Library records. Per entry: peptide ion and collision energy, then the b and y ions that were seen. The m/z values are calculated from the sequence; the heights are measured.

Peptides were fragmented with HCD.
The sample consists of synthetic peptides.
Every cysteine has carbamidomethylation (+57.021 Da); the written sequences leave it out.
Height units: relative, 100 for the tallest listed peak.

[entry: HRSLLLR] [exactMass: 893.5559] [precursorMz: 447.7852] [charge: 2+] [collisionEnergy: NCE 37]
mass/charge,RA,assignment
175.119,100,y1
247.645,7,b4^2+
288.203,6,y2
304.187,7,b5^2+
379.256,8,y6^2+
494.283,13,b4
514.371,7,y4
601.403,40,y5
607.367,23,b5
720.452,7,b6
//

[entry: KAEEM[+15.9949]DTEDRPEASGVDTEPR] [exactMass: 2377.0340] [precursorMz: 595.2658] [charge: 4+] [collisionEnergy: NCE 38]
mass/charge,RA,assignment
175.119,15,y1
200.139,6,b2
251.635,2,y4^2+
272.172,100,y2
329.182,6,b3
401.214,17,y3
411.171,4,b7^2+
458.225,7,b4
502.262,46,y4
605.260,2,b5
611.256,5,b10^2+
617.289,92,y5
716.357,5,y6
720.287,6,b6
724.304,15,b12^2+
759.822,11,b13^2+
773.379,4,y7
779.361,6,y14^2+
803.339,7,b14^2+
831.849,41,b15^2+
//

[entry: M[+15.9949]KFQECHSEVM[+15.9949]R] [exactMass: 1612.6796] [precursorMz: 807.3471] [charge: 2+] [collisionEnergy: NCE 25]
mass/charge,RA,assignment
175.119,31,y1
276.138,73,b2
421.223,54,y3
423.206,44,b3
551.265,27,b4
637.297,42,y5
669.782,67,y10^2+
774.356,33,y6
934.387,46,y7
977.397,36,b7
1063.430,45,y8
1064.429,30,b8
1191.488,80,y9
1193.471,36,b9
1338.557,100,y10
//

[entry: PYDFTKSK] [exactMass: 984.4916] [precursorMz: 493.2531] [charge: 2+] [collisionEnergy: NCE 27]
mass/charge,RA,assignment
147.113,20,y1
234.145,6,y2
261.123,37,b2
362.240,3,y3
376.150,29,b3
444.727,10,y7^2+
463.287,11,y4
610.356,28,y5
624.266,4,b5
725.383,100,y6
752.361,4,b6
888.446,83,y7
//

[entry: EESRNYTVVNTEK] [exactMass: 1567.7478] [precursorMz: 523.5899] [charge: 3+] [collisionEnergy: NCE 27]
mass/charge,RA,assignment
147.113,3,y1
259.092,3,b2
276.155,3,y2
295.661,7,y5^2+
345.195,6,y6^2+
377.203,8,y3
390.170,3,b6^2+
395.719,3,y7^2+
440.693,4,b7^2+
477.251,1,y8^2+
491.246,36,y4
502.226,1,b4
590.314,100,y5
612.323,2,y10^2+
616.269,4,b5
655.839,34,y11^2+
689.383,88,y6
720.360,6,y12^2+
779.332,6,b6
790.430,37,y7
880.380,9,b7
953.494,1,y8
979.448,4,b8
//

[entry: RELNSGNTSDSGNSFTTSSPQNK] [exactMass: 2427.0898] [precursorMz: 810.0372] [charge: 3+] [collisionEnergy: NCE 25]
mass/charge,RA,assignment
147.113,4,y1
261.156,17,y2
389.214,3,y3
480.231,12,b9^2+
486.267,85,y4
505.251,4,y9^2+
537.744,6,b10^2+
573.299,40,y5
581.260,10,b11^2+
600.310,16,b5
609.771,5,b12^2+
660.331,44,y6
666.792,10,b13^2+
677.815,4,y13^2+
710.308,46,b14^2+
761.379,65,y7
783.843,11,b15^2+
834.366,13,b16^2+
862.427,100,y8
959.454,10,b9
1009.495,40,y9
1074.481,19,b10
1096.527,21,y10
1161.513,12,b11
1210.570,9,y11
1218.535,11,b12
1267.591,8,y12
1332.578,12,b13
1354.623,7,y13
1419.609,6,b14
1469.650,6,y14
1566.678,4,b15
//